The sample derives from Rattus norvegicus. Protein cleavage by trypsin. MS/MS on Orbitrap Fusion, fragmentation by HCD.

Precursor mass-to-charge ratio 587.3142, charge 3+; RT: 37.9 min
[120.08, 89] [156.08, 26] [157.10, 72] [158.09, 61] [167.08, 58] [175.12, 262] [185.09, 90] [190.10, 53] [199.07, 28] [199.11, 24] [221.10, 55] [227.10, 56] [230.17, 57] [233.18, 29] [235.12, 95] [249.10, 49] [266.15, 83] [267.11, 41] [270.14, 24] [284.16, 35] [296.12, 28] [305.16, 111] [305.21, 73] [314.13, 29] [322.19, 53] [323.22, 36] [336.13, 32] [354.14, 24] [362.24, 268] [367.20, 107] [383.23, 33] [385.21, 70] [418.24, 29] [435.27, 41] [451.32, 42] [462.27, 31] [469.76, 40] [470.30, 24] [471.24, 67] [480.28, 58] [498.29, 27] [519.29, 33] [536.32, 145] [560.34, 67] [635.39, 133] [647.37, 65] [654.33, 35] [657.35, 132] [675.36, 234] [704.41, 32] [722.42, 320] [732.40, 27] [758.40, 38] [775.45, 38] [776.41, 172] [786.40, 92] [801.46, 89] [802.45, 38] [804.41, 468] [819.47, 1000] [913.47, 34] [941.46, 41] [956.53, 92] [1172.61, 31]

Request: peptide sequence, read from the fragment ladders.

Precursor m/z = 587.3142, charge = 3+, neutral mass = 1758.921 Da.

For the y series, read from the C-terminus and start from water plus a proton (19.018):
y1 175.12: +156.10 = R
y2 322.19: +147.07 = F
y3 435.27: +113.08 = L/I
y4 536.32: +101.05 = T
y5 635.39: +99.07 = V
y6 722.42: +87.03 = S
y7 819.47: +97.05 = P
y8 956.53: +137.06 = H
y10 1172.61: +216.08 = a gap that fits D + T, or E + S (order open)
Remaining mass between the last y ion and MH+: 587.32 = a gap that this step does not resolve

b-ion series, N-terminus onward, starting at 1.007 (a proton):
b1 362.24: +361.23 = G with the terminal +304.21
b? 675.36: +313.12 = a gap that this step does not resolve
b? 804.41: +129.05 = E
b? 941.46: +137.05 = H

Joining the ladders at b 362.24 and y 1172.61: 226.09 = a gap that fits E + P (order open)
Joining the ladders at b 675.36 and y 1172.61: 87.03 = S

Combined: (+304.21)-G(226.09 Da)SEHPSVTLFR. These steps give only the mass of each gap. Mass does not tell L from I, so L stands for either.

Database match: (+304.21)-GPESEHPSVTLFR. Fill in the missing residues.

226.09: PE, 226.095 by calculation
Total: 1758.923 Da calculated, 1758.921 Da from the precursor.

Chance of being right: 99%
Explained peaks: y1 175.12, y2 322.19, y3 435.27, y4 536.32, y5 635.39, y6 722.42, y7 819.47, y8 956.53, y10 1172.61, b1 362.24, b4 675.36, b5 804.41, b6 941.46, b6++ 471.24, y1-NH3 158.09, y2-NH3 305.16, y3-NH3 418.24, y4-NH3 519.29, y6-H2O 704.41, y7-H2O 801.46, y7-NH3 802.45, y8-H2O++ 469.76, b4-H2O 657.35, b5-H2O 786.40, b10-H2O++ 654.33, a3 560.34, a4 647.37, a5 776.41, a6 913.47, int PS-CO 157.10, int PS-H2O 167.08, int PS 185.09, int PE-CO 199.11, int PE 227.10, int HP 235.12, int EH-H2O 249.10, int PSV-H2O 266.15, int EH 267.11, int PSV 284.16, int PES-H2O 296.12, int PES 314.13, int SEH-H2O 336.13, int SEH 354.14, int PSVT 385.21, int PSVTL 498.29, imm(F) 120.08, tag ion 305.21